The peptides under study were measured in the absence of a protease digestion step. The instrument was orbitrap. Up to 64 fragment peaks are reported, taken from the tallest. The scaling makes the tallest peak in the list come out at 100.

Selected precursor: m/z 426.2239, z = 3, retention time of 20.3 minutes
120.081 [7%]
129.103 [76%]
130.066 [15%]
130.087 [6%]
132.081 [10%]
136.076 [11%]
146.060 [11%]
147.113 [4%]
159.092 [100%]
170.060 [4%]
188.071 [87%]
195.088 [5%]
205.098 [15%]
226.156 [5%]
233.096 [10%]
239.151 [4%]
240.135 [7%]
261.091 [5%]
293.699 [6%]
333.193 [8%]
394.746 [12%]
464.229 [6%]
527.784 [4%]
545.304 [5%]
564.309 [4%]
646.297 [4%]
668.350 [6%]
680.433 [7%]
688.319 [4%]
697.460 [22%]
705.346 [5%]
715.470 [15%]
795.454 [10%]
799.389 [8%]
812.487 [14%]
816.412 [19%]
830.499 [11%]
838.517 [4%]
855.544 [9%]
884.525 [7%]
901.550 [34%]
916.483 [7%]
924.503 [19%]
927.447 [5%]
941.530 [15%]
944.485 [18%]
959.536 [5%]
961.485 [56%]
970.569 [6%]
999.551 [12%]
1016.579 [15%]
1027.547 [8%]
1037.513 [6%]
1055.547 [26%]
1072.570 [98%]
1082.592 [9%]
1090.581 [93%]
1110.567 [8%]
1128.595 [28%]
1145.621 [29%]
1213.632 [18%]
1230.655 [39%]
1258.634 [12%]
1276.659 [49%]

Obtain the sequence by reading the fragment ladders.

Precursor m/z 426.2239, charge 3+, neutral mass 1275.650 Da.

Stepping through the y ions from the C-terminus, beginning from water plus a proton (19.018):
y1 205.098: +186.080 = W
y2 333.193: +128.095 = K
y ion 901.550: +568.357 = an unassigned stretch
y ion 1016.579: +115.029 = D
y ion 1145.621: +129.042 = E
Final y -> MH+: 131.04 = M

Take a proton (1.007) as the start and read the b series from the N-terminus:
b2 261.091: +260.084 = a gap that fits E + M (order open)
b ion 688.319: +427.228 = an unassigned stretch
b ion 816.412: +128.093 = K
b ion 1072.570: +256.158 = a gap that fits K + Q (order open)
Taking water and the last b ion from MH+ leaves 186.08 = W

Across the two ladders, b 688.319 to the complement of y 901.550: 312.20 = a mass that would fit R + R
Across the two ladders, b 816.412 to the complement of y 333.193: 128.06 = Q

That gives MED<gap 312.20>KQKW; these steps do not settle the rest.

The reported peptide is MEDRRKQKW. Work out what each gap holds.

312.20: RR, 312.202 by calculation
Total: 1275.651 Da calculated, 1275.650 Da from the precursor.

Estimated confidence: secure, 99%
Fragment assignments: 159.092 -> W immonium, 205.098 -> y1, 233.096 -> a2, 261.091 -> b2, 333.193 -> y2, 464.229 -> b7-NH3²⁺, 527.784 -> b8-H2O²⁺, 564.309 -> y8-H2O²⁺, 688.319 -> b5, 799.389 -> b6-NH3, 816.412 -> b6, 884.525 -> y6-NH3, 901.550 -> y6, 927.447 -> b7-NH3, 999.551 -> y7-NH3, 1016.579 -> y7, 1055.547 -> b8-NH3, 1072.570 -> b8, 1128.595 -> y8-NH3, 1145.621 -> y8, 1276.659 -> p